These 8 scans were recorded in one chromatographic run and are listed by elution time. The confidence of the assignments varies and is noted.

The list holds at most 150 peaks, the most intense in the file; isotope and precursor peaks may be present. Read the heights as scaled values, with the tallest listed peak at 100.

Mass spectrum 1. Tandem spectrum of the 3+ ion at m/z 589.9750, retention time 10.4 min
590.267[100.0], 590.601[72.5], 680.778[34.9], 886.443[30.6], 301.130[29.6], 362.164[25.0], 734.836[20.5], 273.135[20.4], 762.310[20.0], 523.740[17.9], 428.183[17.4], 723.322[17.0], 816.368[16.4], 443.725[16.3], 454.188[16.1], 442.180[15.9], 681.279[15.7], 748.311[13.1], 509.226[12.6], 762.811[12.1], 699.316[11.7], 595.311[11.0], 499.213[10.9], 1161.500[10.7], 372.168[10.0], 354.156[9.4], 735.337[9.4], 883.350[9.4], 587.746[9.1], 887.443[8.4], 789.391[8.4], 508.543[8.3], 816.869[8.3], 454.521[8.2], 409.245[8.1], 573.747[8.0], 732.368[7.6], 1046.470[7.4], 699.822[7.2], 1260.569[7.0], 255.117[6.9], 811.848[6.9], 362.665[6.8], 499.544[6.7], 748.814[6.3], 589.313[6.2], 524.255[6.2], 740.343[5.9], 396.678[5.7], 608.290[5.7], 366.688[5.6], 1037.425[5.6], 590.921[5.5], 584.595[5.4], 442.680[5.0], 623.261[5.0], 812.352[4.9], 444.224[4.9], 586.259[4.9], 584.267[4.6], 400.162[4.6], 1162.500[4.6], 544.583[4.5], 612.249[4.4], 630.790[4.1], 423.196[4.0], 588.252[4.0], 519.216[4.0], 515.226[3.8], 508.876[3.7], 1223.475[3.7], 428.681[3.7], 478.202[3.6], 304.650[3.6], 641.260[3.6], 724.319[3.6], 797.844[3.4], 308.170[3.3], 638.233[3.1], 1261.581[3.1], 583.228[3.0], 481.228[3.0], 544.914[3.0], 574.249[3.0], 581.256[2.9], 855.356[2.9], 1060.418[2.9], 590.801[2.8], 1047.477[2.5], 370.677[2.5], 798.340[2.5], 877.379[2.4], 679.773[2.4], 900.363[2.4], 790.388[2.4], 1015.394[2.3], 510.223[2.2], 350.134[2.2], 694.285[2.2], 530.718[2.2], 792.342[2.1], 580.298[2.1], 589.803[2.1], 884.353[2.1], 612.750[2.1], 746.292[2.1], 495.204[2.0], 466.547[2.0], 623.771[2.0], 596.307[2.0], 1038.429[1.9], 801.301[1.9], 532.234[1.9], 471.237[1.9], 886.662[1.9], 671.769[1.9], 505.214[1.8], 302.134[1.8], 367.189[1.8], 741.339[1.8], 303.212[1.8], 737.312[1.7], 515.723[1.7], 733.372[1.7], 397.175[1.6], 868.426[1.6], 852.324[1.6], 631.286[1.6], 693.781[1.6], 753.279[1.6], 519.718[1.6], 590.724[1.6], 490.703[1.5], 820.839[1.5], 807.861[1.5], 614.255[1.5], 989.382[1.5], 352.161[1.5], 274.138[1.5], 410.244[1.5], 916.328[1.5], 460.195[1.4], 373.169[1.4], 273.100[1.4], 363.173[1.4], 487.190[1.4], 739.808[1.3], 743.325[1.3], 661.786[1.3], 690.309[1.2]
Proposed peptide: none found

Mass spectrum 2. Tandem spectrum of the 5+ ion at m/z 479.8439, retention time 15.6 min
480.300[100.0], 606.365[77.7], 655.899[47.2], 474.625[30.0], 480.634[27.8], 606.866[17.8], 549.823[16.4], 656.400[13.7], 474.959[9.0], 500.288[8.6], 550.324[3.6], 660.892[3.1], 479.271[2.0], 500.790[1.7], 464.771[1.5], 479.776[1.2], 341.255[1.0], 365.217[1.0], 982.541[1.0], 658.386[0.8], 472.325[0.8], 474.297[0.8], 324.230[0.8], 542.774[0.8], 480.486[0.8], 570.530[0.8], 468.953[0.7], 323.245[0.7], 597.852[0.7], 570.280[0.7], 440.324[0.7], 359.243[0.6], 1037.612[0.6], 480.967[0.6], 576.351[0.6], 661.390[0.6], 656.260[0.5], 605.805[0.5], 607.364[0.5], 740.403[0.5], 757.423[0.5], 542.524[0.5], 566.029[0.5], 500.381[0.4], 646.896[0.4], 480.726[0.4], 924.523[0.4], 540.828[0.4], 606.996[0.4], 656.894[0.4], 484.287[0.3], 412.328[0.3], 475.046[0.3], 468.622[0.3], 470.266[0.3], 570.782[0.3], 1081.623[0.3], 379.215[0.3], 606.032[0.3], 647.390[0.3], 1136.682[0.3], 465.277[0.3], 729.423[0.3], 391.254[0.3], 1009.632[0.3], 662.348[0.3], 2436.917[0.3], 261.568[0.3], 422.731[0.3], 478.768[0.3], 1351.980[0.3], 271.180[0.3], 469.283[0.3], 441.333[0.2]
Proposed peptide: none found
Part of the spectrum fits: KVLVANRGEIAIR, charge 3, m/z 480.30; its peaks: 341.255 (b3); 359.243 (y3); 440.324 (b4); 472.325 (y4); 658.386 (y6)

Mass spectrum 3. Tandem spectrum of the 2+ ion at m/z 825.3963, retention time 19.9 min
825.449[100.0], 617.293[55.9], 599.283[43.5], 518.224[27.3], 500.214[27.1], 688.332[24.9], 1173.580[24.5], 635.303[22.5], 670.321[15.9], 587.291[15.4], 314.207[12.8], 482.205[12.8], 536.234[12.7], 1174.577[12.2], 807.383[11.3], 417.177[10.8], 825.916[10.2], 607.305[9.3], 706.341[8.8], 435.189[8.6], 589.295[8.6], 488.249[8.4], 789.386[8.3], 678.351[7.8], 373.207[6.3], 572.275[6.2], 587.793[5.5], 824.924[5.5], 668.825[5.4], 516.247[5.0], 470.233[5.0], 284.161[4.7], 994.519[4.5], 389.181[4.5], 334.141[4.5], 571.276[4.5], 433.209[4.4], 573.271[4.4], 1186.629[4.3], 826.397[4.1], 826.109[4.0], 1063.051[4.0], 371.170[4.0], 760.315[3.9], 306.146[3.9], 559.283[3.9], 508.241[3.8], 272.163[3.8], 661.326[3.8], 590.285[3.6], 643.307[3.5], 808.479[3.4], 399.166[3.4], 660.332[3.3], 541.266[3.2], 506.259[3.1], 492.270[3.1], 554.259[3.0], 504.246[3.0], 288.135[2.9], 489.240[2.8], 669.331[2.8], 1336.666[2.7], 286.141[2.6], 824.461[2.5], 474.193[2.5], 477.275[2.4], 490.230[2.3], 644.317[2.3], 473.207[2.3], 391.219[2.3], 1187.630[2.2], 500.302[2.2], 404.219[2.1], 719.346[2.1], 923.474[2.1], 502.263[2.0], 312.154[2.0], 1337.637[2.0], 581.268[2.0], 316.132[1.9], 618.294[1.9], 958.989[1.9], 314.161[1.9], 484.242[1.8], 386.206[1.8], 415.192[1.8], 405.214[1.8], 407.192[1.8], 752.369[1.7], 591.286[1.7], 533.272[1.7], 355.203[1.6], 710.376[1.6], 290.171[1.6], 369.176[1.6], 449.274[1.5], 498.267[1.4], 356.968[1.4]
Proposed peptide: none found

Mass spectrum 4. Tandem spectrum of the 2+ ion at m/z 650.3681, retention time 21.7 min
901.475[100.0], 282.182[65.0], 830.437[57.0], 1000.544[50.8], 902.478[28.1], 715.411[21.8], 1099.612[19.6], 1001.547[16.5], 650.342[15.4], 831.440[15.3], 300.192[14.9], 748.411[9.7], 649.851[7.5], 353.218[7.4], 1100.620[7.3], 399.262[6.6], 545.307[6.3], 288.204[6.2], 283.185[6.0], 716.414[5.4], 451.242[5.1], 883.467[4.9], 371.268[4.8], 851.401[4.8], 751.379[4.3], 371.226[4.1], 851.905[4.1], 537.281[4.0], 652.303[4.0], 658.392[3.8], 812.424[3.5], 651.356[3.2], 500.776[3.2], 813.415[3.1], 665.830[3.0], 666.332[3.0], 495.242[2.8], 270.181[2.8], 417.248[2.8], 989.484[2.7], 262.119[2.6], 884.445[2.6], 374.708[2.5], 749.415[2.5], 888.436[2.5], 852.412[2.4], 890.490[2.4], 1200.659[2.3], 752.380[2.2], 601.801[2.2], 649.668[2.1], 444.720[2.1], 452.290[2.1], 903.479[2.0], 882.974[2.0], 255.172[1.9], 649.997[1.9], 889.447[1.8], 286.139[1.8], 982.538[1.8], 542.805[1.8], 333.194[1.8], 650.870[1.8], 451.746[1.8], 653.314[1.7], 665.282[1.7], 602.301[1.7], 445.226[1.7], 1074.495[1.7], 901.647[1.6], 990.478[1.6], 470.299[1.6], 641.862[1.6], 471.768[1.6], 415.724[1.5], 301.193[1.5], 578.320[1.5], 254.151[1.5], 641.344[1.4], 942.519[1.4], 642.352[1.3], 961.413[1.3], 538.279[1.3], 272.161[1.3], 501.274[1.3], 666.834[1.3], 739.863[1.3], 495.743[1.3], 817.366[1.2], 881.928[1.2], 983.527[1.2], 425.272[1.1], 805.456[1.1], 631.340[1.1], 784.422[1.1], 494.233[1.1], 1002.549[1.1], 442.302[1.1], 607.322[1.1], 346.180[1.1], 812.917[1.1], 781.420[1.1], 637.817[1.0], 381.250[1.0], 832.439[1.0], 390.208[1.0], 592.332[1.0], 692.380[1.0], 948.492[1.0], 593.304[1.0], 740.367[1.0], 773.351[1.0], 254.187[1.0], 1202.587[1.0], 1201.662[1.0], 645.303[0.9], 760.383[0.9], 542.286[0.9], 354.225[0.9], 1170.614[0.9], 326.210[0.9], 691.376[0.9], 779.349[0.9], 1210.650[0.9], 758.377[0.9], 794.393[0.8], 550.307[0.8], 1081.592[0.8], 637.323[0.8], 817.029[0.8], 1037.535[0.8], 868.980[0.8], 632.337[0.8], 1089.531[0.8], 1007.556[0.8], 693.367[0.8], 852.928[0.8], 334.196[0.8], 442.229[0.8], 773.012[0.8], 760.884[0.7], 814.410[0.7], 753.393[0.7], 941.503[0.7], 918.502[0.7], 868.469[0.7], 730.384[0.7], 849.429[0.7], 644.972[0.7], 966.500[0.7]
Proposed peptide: LSVVAEQLANQK [30%] or LVSVAEQLANQK [20%] or none of these [50%]
Interpreted peaks (top candidate): 901.475 (y8); 282.182 (b3-18); 830.437 (y7); 1000.544 (y9); 902.478 (y8+i); 1099.612 (y10); 1001.547 (y9+i); 831.440 (y7+i); 300.192 (b3); 1100.620 (y10+i); 399.262 (b4); 283.185 (b3-18+i); 451.242 (y8^2); 883.467 (y8-18); 371.268 (a4); 812.424 (y7-18); 500.776 (y9^2); 813.415 (y7-17); 270.181 (int VVA); 884.445 (y8-17); 452.290 (b5-18); 903.479 (y8+2i); 982.538 (y9-18); 451.746 (y8^2+i); 470.299 (b5); 415.724 (y7^2); 301.193 (b3+i); 501.274 (y9^2+i); 1002.549 (y9+2i); 442.302 (a5); 381.250 (b4-18); 832.439 (y7+2i); 550.307 (y10^2); 1081.592 (y10-18); 1007.556 (b10-18); 442.229 (int AEQL)
Further peaks fit a co-eluting peptide: FNEDGTHDTTFGAGGVTHVDFGTGR, charge 4, m/z 649.54; its peaks: 262.119 (b2); 390.208 (y4); 537.281 (y5); 652.303 (y6); 751.379 (y7); 888.436 (y8); 989.484 (y9); 1202.587 (y12)

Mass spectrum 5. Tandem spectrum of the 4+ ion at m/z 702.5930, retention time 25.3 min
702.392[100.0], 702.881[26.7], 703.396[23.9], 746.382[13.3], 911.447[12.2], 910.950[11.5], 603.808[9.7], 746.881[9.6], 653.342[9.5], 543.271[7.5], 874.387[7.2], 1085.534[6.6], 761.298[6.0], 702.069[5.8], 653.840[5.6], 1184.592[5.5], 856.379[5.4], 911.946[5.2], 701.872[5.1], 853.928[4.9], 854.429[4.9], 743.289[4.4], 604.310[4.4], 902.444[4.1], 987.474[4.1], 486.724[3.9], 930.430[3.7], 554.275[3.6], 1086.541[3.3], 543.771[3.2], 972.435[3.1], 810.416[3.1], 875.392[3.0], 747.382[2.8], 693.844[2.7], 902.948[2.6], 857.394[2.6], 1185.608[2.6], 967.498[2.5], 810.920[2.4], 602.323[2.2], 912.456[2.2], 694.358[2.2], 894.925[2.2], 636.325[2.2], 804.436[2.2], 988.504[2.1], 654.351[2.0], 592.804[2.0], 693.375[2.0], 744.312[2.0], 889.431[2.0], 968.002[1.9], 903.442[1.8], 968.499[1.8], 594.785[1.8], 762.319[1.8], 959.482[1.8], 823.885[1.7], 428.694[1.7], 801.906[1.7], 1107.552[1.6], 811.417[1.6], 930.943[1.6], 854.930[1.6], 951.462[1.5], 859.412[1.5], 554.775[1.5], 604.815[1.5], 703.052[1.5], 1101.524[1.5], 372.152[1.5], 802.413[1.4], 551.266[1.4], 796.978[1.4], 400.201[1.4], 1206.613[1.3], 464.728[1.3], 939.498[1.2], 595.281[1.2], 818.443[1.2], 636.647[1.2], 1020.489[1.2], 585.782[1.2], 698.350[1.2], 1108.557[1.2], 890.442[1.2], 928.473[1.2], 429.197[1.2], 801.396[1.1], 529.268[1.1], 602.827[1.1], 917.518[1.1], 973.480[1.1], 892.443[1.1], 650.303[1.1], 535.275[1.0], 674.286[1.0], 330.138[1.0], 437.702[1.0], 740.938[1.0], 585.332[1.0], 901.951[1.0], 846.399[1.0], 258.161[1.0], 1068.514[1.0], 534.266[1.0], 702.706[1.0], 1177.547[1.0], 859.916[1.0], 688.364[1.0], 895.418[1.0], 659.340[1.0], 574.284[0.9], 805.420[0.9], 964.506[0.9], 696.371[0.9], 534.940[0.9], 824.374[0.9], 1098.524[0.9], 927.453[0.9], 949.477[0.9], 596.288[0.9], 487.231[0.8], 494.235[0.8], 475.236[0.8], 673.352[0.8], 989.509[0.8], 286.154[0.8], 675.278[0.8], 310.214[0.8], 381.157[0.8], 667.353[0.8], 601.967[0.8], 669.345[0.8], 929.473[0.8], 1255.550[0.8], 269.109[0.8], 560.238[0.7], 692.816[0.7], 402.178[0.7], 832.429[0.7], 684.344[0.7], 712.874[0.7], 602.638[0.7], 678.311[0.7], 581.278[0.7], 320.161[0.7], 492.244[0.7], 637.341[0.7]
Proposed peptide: unidentified

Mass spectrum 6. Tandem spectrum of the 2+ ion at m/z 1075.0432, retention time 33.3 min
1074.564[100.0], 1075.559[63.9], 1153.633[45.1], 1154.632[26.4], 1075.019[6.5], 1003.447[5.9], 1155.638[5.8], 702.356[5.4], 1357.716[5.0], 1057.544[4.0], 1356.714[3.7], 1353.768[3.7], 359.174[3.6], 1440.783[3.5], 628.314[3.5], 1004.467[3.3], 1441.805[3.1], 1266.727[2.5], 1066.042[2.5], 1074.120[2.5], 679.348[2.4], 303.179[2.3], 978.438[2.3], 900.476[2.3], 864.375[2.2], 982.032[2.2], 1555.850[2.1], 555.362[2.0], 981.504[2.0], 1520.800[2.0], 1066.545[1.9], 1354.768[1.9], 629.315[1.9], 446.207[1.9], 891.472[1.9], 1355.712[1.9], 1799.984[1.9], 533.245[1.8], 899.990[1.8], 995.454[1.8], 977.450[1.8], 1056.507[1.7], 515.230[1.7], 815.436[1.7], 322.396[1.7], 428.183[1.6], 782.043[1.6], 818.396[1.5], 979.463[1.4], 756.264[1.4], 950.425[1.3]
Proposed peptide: no reliable match

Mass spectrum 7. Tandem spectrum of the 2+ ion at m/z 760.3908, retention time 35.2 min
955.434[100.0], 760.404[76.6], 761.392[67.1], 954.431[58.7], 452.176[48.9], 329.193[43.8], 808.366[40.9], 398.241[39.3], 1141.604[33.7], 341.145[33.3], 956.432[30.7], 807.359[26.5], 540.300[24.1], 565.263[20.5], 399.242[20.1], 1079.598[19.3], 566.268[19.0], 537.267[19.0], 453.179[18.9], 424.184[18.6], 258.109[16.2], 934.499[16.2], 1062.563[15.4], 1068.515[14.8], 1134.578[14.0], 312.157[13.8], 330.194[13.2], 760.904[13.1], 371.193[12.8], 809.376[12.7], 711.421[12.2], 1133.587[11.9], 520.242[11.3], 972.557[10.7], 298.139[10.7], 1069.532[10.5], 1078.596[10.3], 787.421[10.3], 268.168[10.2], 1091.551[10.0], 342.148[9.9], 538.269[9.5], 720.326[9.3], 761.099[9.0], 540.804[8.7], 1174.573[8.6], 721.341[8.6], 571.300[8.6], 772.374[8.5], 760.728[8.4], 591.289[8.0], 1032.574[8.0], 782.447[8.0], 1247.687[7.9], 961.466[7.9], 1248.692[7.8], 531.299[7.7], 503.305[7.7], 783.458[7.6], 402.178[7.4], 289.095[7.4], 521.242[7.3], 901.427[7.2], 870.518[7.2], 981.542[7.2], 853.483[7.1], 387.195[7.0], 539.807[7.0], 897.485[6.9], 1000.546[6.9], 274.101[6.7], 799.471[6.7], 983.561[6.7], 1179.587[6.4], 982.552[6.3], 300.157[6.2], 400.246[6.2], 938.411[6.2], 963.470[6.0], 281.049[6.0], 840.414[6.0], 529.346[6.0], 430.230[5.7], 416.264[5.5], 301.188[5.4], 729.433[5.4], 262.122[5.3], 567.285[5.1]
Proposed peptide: ASDLAQFWQNIAR [30%] or none of these [70%]
Interpreted peaks: 934.499 (y7); 1062.563 (y8); 1133.587 (y9); 787.421 (y6); 901.427 (b8-18); 387.195 (b4); 274.101 (b3); 567.285 (y9^2)

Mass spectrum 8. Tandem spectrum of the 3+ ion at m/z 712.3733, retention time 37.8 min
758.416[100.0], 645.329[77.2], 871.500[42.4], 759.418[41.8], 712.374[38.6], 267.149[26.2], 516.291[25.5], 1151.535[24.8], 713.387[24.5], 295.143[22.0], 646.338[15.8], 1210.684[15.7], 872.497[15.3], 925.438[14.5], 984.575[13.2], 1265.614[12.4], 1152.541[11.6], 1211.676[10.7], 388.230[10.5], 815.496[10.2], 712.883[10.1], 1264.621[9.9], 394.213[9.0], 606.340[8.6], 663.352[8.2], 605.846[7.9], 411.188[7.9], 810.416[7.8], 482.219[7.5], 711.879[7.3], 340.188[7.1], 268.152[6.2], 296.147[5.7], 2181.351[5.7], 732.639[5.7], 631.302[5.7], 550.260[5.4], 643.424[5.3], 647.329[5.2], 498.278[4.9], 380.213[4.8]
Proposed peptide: no reliable match

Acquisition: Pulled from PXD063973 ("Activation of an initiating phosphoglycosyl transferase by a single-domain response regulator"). Sample organism: Myxococcus xanthus DK 1622. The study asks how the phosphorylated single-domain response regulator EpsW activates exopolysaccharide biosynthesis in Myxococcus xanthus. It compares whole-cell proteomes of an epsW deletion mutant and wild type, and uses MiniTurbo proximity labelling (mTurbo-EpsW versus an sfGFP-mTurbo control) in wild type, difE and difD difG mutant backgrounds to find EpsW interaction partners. Sample conditions: strain: DK1622 background; material: cells. Digestion of the proteins employed trypsin. Run on Orbitrap Exploris 480, fragmented with HCD.